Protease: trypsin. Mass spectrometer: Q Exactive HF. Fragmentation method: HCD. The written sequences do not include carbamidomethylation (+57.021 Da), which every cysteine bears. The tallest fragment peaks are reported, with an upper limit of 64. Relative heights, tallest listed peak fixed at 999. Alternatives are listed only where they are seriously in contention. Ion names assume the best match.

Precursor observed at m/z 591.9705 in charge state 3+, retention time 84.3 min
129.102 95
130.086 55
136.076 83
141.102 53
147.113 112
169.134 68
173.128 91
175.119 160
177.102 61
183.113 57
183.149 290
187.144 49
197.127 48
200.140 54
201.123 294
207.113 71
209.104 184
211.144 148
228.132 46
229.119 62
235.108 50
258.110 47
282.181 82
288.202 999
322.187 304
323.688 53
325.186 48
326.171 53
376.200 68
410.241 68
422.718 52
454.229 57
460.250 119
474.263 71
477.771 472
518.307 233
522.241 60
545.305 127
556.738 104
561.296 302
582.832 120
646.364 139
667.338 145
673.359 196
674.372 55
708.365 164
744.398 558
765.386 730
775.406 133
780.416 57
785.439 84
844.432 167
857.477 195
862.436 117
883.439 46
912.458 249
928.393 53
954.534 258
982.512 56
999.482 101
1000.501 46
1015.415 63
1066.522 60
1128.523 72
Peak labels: no ion series assigned
Peptide matches: no reliable match